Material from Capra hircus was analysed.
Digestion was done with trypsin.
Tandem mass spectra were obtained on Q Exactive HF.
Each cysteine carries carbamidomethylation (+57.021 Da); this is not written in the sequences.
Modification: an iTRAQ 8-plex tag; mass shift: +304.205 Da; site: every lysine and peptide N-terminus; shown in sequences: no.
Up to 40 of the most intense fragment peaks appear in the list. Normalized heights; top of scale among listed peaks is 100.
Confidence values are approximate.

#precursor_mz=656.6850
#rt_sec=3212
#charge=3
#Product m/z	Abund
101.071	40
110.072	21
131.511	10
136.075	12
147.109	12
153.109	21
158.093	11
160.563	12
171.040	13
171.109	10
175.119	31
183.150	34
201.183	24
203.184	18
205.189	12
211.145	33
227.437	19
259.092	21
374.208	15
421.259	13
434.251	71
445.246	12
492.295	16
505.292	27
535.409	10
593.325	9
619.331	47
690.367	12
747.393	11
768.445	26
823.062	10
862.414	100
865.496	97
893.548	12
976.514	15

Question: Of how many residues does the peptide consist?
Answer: Its length is 15 residues.

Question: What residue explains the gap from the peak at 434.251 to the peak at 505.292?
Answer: Here the gap is 71.041, a match for alanine (A) with its residue mass of 71.037.

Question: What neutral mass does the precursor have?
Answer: First m/z − 1.00728, then × 3: 1967.033 Da.

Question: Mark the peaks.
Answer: 101.071 -> immonium Q, 136.075 -> immonium Y, 158.093 -> y(1)-17, 175.119 -> y(1), 183.150 -> int(PL-28), 211.145 -> int(PL), 374.208 -> int(PLY), 421.259 -> y(3), 434.251 -> b(1), 445.246 -> int(PLYA), 492.295 -> y(4), 505.292 -> b(2), 619.331 -> b(3), 690.367 -> b(4), 747.393 -> b(5), 768.445 -> y(6), 862.414 -> b(6), 865.496 -> y(7), 976.514 -> y(8)-17

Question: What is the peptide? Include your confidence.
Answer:
#1 EANAGDLQPLYAFVR (very high)

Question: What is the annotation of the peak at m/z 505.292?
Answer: The annotation at m/z 505.292 is b(2), which stands for the first 2 residues (EA), charge 1+.